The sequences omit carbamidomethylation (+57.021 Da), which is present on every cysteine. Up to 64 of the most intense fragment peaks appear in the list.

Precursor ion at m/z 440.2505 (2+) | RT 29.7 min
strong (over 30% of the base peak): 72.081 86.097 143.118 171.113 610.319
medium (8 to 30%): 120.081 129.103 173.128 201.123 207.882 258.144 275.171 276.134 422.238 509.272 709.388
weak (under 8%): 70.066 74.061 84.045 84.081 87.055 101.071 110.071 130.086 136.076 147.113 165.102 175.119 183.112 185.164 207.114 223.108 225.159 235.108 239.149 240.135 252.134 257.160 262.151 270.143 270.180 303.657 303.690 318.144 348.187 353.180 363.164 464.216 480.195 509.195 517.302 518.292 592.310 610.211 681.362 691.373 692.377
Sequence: GLVTSFQK, firm
Mods: none
Backbone bonds with an ion: 6 of 7
Neutral mass: 878.486 Da
Annotation: 147.113 y1; 275.171 y2; 422.238 y3; 509.272 y4; 610.319 y5; 709.388 y6; 171.113 b2; 270.180 b3; 129.103 y1-H2O; 130.086 y1-NH3; 257.160 y2-H2O; 258.144 y2-NH3; 592.310 y5-H2O; 691.373 y6-H2O; 143.118 a2; 173.128 int. VT-CO; 183.112 int. VT-H2O; 201.123 int. VT; 207.114 int. SF-CO; 235.108 int. SF; 276.134 int. FQ; 363.164 int. SFQ; 464.216 int. TSFQ; 72.081 immonium V; 74.061 immonium T; 84.045 immonium Q-NH3; 84.081 immonium K-NH3; 86.097 immonium L/I; 101.071 immonium Q; 120.081 immonium F

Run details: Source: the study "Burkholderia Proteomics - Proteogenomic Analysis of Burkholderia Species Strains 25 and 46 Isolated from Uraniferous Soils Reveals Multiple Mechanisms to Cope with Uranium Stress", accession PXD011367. Species of origin: Burkholderia sp. H5.7(2011). Recorded for this sample: strain: SRS-46; genome: SAMN08567954; material: cells; treatment: untreated (no uranium); dose: 0 µM uranium; time: 1 day; medium: 4 M medium with 0.04% yeast extract. Proteins were digested with trypsin. Mass spectrometer used: Q Exactive.